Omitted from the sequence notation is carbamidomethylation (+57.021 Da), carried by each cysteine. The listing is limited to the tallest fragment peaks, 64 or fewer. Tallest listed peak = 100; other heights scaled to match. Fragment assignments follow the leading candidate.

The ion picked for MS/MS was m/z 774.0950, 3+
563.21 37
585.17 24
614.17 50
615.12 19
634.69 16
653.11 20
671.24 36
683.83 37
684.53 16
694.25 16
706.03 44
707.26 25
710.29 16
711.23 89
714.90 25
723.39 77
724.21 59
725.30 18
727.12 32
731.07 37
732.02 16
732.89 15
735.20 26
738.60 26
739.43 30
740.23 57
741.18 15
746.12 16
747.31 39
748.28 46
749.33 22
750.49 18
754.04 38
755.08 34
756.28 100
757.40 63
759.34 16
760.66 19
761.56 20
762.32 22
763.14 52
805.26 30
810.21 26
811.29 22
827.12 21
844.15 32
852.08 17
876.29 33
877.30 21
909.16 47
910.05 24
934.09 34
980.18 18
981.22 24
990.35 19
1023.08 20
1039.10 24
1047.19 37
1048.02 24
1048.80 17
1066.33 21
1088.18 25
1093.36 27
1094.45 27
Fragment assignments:
ion	m/z
y6	653.11
y8	852.08
y9	909.16
y12++	614.17
y13++	671.24
y14++	727.12
y15++	756.28
y16++	805.26
y19++	934.09
y20++	990.35
b7	711.23
b8	810.21
b7-NH3	694.25
y9 iso1	910.05
Top hit: IINIASVVGLIGNFGQANYSAAK [high, 99%]
PTMs: none | Mass error: +1.9 ppm | Intensity explained: 27% | Cleavages seen: 10 of 22 | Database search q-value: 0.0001 | Measured neutral mass: 2319.263 Da

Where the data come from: Protein cleavage by trypsin. MS/MS fragmentation: CID. Low-resolution MS/MS; allow 0.5 m/z on fragment masses.